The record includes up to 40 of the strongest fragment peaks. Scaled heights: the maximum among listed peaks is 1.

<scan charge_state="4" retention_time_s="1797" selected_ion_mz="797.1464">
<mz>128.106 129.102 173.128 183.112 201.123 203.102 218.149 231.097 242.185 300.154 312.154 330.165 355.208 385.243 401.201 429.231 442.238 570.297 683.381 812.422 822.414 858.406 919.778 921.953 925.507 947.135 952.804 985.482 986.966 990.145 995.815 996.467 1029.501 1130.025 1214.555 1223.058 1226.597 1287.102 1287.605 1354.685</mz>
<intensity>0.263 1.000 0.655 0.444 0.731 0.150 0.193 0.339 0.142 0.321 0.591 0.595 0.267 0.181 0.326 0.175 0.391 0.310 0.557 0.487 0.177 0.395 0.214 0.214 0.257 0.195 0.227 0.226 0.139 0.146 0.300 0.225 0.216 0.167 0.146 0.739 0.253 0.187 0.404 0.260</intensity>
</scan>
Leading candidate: VTEVALKGEGTEEAEC(cam)KKDDALELQSHAK
Estimated confidence: very strong, 99%
Formula: C133H221N37O51S
Error: +0.2 ppm
Intensity explained: 89%
Backbone bonds with an ion: 17 of 28
Protein's organism: Homo sapiens
Matched peaks:
129.102 → y1-H2O
173.128 → a2
183.112 → b2-H2O
201.123 → b2
203.102 → int. TE-CO
218.149 → y2
231.097 → int. TE
242.185 → int. LK
300.154 → int. EVA
312.154 → b3-H2O
330.165 → b3
355.208 → y3
401.201 → int. TEVA
429.231 → b4
442.238 → y4
570.297 → y5
683.381 → y6
812.422 → y7
858.406 → y23+++
919.778 → y25+++
921.953 → y16++
925.507 → y8
952.804 → y26+++
990.145 → b27+++
995.815 → y27+++
1029.501 → y28+++
1130.025 → y20++
1214.555 → y22-NH3++
1223.058 → y22++
1226.597 → y11
1287.102 → y23++
1287.605 → y23++ isotope
1354.685 → y12

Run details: Sample: Homo sapiens. Experimental condition: clinical group: histologically normal; time: fetal; material: testis; extract: basic reversed-phase peptide fractionation; method: basic reversed-phase fractionation, LTQ Orbitrap Elite; fraction: 28. Digest: trypsin. Dissociation method: HCD.